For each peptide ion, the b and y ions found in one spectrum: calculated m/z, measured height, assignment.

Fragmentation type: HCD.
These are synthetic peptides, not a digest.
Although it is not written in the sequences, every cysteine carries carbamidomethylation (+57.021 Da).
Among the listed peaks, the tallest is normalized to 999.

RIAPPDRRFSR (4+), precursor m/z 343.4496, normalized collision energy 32
175.119 130 y1
241.145 999 y5+++
262.151 80 y2
270.192 360 b2
283.164 120 y4++
311.839 20 y7+++
321.526 20 b8+++
341.230 929 b3
344.190 210 y8+++
361.214 140 y5++
367.869 100 y9+++
405.563 130 y10+++
409.219 120 y3
418.728 20 y6++
467.254 70 y7++
515.781 70 y8++
551.299 40 y9++
565.320 30 y4
598.836 20 b10++
650.362 210 b6

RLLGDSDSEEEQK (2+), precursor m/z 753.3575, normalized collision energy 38
147.113 370 y1
270.192 70 b2
275.171 200 y2
383.277 130 b3
404.214 70 y3
422.712 30 b8++
440.298 60 b4
487.233 20 b9++
533.257 90 y4
555.325 819 b5
642.357 90 b6
662.299 20 y5
749.331 90 y6
757.384 999 b7
844.416 330 b8
951.390 60 y8
973.458 739 b9
1102.501 639 b10
1231.544 500 b11
1359.602 110 b12

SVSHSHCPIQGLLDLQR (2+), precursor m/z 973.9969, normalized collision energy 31
175.119 160 y1
187.108 10 b2
303.178 30 y2
411.199 150 b4
416.262 480 y3
498.231 240 b5
531.289 100 y4
595.772 20 b11++
635.290 200 b6
644.373 80 y5
652.314 80 b12++
725.385 100 y12++
757.457 20 y6
766.370 40 b14++
768.901 130 y13++
795.320 430 b7
814.478 210 y7
837.431 270 y14++
880.947 400 y15++
942.537 170 y8
1005.457 80 b9
1055.621 20 y9
1133.516 90 b10
1152.674 999 y10
1303.621 40 b12
1312.704 400 y11
1416.705 40 b13
1449.763 260 y12
1531.732 140 b14
1536.795 190 y13

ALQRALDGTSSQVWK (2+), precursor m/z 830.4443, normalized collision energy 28
147.113 230 y1
185.128 20 b2
333.192 859 y2
432.261 200 y3
463.756 20 b9++
469.288 60 b4
507.272 20 b10++
540.325 20 b5
550.788 30 b11++
560.319 30 y4
614.818 200 b12++
647.351 50 y5
653.409 140 b6
664.352 150 b13++
734.383 60 y6
738.384 20 y13++
757.392 140 b14++
768.436 999 b7
825.458 20 b8
892.452 699 y8
926.505 110 b9
1007.479 70 y9
1013.537 90 b10
1100.569 100 b11
1120.563 30 y10
1191.600 40 y11
1228.628 340 b12
1327.696 739 b13
1513.776 120 b14

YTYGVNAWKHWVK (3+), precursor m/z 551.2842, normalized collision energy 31
147.113 240 y1
246.181 140 y2
265.118 340 b2
432.261 130 y3
477.769 20 y7++
534.791 180 y8++
569.319 250 y4
584.325 130 y9++
612.835 569 y10++
694.367 999 y11++
697.414 130 y5
744.891 440 y12++
883.494 190 y6
954.531 120 y7
1068.574 170 y8
1224.664 70 y10